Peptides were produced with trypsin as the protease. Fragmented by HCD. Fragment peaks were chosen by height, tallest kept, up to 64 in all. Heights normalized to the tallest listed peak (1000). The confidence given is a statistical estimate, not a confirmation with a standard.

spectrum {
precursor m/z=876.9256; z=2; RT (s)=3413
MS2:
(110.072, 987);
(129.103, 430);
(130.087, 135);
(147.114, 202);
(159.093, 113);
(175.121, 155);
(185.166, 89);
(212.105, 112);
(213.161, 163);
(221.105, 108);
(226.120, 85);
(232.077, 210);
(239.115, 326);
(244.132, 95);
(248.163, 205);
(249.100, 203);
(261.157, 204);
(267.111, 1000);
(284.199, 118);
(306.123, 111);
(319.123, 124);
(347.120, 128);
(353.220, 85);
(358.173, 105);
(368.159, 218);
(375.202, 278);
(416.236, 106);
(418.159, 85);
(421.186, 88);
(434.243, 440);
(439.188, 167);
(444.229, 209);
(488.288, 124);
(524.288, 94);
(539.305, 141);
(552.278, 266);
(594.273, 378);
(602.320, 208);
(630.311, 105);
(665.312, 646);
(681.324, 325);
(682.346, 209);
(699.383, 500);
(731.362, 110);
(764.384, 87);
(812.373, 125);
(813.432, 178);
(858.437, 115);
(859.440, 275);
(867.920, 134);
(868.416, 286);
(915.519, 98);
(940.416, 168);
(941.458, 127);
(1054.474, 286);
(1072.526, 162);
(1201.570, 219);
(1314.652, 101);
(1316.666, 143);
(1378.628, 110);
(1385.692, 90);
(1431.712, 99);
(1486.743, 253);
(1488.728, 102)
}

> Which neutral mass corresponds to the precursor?
The value is 1751.837 Da, the product of (m/z − 1.00728) and 2.

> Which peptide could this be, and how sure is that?
  HETALEMQNPNLNNK (confident)

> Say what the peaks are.
147.114 y1 | 261.157 y2 | 375.202 y3 | 488.288 y4 | 699.383 y6 | 813.432 y7 | 1072.526 y9 | 1201.570 y10 | 1314.652 y11 | 1385.692 y12 | 1486.743 y13 | 267.111 b2 | 368.159 b3 | 552.278 b5 | 681.324 b6 | 812.373 b7 | 940.416 b8 | 1054.474 b9 | 129.103 y1-H2O | 130.087 y1-NH3 | 244.132 y2-NH3 | 358.173 y3-NH3 | 682.346 y6-NH3 | 249.100 b2-H2O | 421.186 b4-H2O | 239.115 a2 | 524.288 a5 | 867.920 p-H2O^2 | 868.416 p-NH3^2 | 212.105 internal NP | 110.072 Imm-H

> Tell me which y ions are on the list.
y1, y2, y3, y4, y6, y7, y9, y10, y11, y12 and y13.

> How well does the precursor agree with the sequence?
The expected m/z is 876.9203, making the error +6.0 ppm.

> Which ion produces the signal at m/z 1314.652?
Ion y11 is the peak at m/z 1314.652: the last 11 residues (LEMQNPNLNNK), charge 1+.

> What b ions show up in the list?
b2, b3, b5, b6, b7, b8 and b9.